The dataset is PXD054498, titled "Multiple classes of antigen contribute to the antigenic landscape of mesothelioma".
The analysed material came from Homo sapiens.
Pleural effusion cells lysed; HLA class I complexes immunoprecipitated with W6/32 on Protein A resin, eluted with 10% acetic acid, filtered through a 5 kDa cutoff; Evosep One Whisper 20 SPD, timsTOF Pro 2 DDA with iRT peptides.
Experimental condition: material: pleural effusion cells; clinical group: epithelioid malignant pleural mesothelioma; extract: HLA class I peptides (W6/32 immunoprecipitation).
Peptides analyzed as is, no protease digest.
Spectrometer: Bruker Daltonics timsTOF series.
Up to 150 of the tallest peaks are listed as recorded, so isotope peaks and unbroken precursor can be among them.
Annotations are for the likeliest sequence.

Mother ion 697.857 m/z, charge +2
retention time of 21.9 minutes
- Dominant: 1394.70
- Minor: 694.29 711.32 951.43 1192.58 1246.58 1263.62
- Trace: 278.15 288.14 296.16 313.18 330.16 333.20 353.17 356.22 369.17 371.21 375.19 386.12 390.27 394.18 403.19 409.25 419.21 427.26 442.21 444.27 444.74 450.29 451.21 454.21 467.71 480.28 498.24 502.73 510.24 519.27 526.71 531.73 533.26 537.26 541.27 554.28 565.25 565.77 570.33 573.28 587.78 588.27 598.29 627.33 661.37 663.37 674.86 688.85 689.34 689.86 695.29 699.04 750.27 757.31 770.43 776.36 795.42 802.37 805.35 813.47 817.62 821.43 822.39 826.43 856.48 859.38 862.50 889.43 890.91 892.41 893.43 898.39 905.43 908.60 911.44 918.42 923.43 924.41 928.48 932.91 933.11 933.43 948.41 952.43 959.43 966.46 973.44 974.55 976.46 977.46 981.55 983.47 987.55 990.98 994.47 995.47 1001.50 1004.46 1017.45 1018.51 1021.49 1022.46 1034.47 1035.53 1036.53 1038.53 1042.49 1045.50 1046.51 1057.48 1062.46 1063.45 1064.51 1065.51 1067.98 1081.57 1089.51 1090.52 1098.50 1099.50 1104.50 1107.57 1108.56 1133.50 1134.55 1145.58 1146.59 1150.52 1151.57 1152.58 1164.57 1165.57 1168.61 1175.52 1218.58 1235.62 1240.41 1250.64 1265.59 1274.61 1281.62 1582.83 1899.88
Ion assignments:
1107.57 → y9
554.28 → y9 2+
288.14 → b2 +MR
451.21 → b3 +Y
565.25 → b4 +N
694.29 → b5 +E
822.39 → b6 +K
951.43 → b7 +E
1064.51 → b8 +L
1192.58 → b9 +Q
1263.62 → b10 +A
313.18 → y3-H2O
427.26 → y4-NH3
805.35 → b6-NH3
403.19 → b6-NH3 2+
933.43 → b7-H2O
467.71 → b7-NH3 2+
1046.51 → b8-H2O
587.78 → b9-H2O 2+
588.27 → b9-NH3 2+
1246.58 → b10-NH3
537.26 → a4
923.43 → a7
1036.53 → a8
1164.57 → a9
1235.62 → a10
688.85 → parent-H2O 2+
689.34 → parent-NH3 2+
1394.70 → parent
695.29 → b5 isotope
952.43 → b7 isotope
1065.51 → b8 isotope
1165.57 → a9 isotope
Best candidate: MRYNEKELQAL
Estimated probability: 99%
Formula: C60H99N17O19S
Theoretical neutral mass: 1393.7024 Da
Explained intensity: 68%
Bond coverage: 9 of 10
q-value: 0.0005
Neutral mass: 1393.699 Da
Residues whose order the peaks leave open: M1-R2